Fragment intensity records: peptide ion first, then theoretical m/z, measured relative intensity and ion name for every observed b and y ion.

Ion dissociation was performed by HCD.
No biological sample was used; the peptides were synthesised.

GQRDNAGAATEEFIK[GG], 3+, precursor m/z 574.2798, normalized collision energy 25
mz 186.087 intensity 0.020 b2
mz 261.156 intensity 1.000 y1
mz 321.651 intensity 0.040 b6^2
mz 350.162 intensity 0.030 b7^2
mz 374.240 intensity 0.330 y2
mz 385.681 intensity 0.150 b8^2
mz 421.199 intensity 0.070 b9^2
mz 440.724 intensity 0.030 y6^2
mz 457.215 intensity 0.010 b4
mz 471.723 intensity 0.060 b10^2
mz 476.243 intensity 0.020 y7^2
mz 521.308 intensity 0.130 y3
mz 536.244 intensity 0.070 b11^2
mz 571.258 intensity 0.050 b5
mz 600.766 intensity 0.190 b12^2
mz 642.295 intensity 0.120 b6
mz 650.351 intensity 0.090 y4
mz 674.300 intensity 0.110 b13^2
mz 699.317 intensity 0.180 b7
mz 730.842 intensity 0.040 b14^2
mz 768.376 intensity 0.030 y13^2
mz 770.354 intensity 0.290 b8
mz 779.393 intensity 0.140 y5
mz 841.391 intensity 0.210 b9
mz 880.441 intensity 0.240 y6
mz 942.439 intensity 0.060 b10
mz 951.478 intensity 0.150 y7
mz 1022.515 intensity 0.050 y8
mz 1079.537 intensity 0.030 y9
mz 1200.524 intensity 0.050 b12
mz 1347.592 intensity 0.040 b13

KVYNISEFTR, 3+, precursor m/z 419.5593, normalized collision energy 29
mz 175.119 intensity 0.270 y1
mz 212.121 intensity 0.020 y3^2
mz 228.171 intensity 0.020 b2
mz 276.167 intensity 0.180 y2
mz 391.234 intensity 0.060 b3
mz 423.235 intensity 0.760 y3
mz 505.277 intensity 0.370 b4
mz 552.278 intensity 0.860 y4
mz 618.361 intensity 0.230 b5
mz 639.310 intensity 1.000 y5

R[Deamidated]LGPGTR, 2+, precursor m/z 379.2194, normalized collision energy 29
mz 175.119 intensity 0.030 y1
mz 215.624 intensity 0.190 y4^2
mz 244.135 intensity 0.110 y5^2
mz 271.176 intensity 0.010 b2
mz 276.167 intensity 0.010 y2
mz 300.677 intensity 0.030 y6^2
mz 333.188 intensity 0.090 y3
mz 430.241 intensity 0.280 y4
mz 487.262 intensity 1.000 y5
mz 600.346 intensity 0.120 y6

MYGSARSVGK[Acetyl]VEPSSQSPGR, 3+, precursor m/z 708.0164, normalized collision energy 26
mz 295.111 intensity 0.100 b2
mz 329.193 intensity 0.060 y3
mz 352.133 intensity 0.020 b3
mz 408.204 intensity 0.420 y8^2
mz 416.225 intensity 0.070 y4
mz 472.725 intensity 0.030 y9^2
mz 522.259 intensity 0.020 y10^2
mz 540.269 intensity 0.300 b10^2
mz 544.284 intensity 0.040 y5
mz 589.803 intensity 0.130 b11^2
mz 607.312 intensity 0.010 y11^2
mz 631.316 intensity 0.080 y6
mz 654.324 intensity 0.150 b12^2
mz 718.348 intensity 0.070 y7
mz 806.924 intensity 0.020 y15^2
mz 815.401 intensity 1.000 y8
mz 842.442 intensity 0.030 y16^2
mz 852.403 intensity 0.080 b8
mz 885.958 intensity 0.040 y17^2
mz 897.428 intensity 0.010 b17^2
mz 909.425 intensity 0.030 b9
mz 914.469 intensity 0.620 y18^2
mz 944.443 intensity 0.220 y9
mz 996.001 intensity 0.210 y19^2
mz 1043.512 intensity 0.080 y10
mz 1079.530 intensity 0.150 b10
mz 1178.599 intensity 0.110 b11
mz 1307.641 intensity 0.190 b12

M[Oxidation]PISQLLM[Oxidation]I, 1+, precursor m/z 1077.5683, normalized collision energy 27
mz 245.095 intensity 0.160 b2
mz 279.137 intensity 0.290 y2
mz 358.180 intensity 0.500 b3
mz 392.221 intensity 0.260 y3
mz 445.212 intensity 0.140 b4
mz 505.305 intensity 0.150 y4
mz 573.270 intensity 0.460 b5
mz 633.364 intensity 0.160 y5
mz 686.354 intensity 1.000 b6
mz 720.396 intensity 0.310 y6
mz 799.438 intensity 0.780 b7
mz 833.480 intensity 0.040 y7
mz 930.533 intensity 0.090 y8
mz 946.474 intensity 0.310 b8

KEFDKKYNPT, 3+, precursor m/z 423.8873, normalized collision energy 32
mz 120.066 intensity 0.190 y1
mz 217.118 intensity 1.000 y2
mz 258.145 intensity 0.090 b2
mz 405.213 intensity 0.080 b3
mz 470.250 intensity 0.110 b7^2
mz 520.240 intensity 0.240 b4
mz 527.272 intensity 0.350 b8^2
mz 648.335 intensity 0.120 b5
mz 939.493 intensity 0.050 b7

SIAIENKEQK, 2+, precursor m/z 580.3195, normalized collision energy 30
mz 147.113 intensity 0.110 y1
mz 201.123 intensity 0.470 b2
mz 272.160 intensity 0.370 b3
mz 275.171 intensity 0.040 y2
mz 385.245 intensity 0.040 b4
mz 388.201 intensity 0.010 y6^2
mz 404.214 intensity 0.050 y3
mz 444.743 intensity 0.080 y7^2
mz 480.261 intensity 0.160 y8^2
mz 514.287 intensity 0.020 b5
mz 536.803 intensity 0.030 y9^2
mz 646.352 intensity 0.190 y5
mz 775.394 intensity 0.530 y6
mz 888.479 intensity 0.370 y7
mz 959.516 intensity 1.000 y8

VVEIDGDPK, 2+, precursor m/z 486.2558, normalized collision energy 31
mz 147.113 intensity 0.060 y1
mz 199.144 intensity 0.340 b2
mz 244.166 intensity 1.000 y2
mz 328.187 intensity 0.110 b3
mz 416.214 intensity 0.090 y4
mz 531.241 intensity 0.130 y5
mz 644.325 intensity 0.170 y6
mz 773.368 intensity 0.530 y7
mz 872.436 intensity 0.110 y8

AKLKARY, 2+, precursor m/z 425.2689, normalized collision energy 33
mz 182.081 intensity 0.030 y1
mz 200.139 intensity 0.180 b2
mz 313.223 intensity 0.070 b3
mz 325.703 intensity 0.030 y5^2
mz 334.732 intensity 0.010 b6^2
mz 338.182 intensity 0.020 y2
mz 389.750 intensity 0.140 y6^2
mz 409.219 intensity 0.170 y3
mz 537.314 intensity 0.540 y4
mz 650.398 intensity 1.000 y5
mz 778.493 intensity 0.030 y6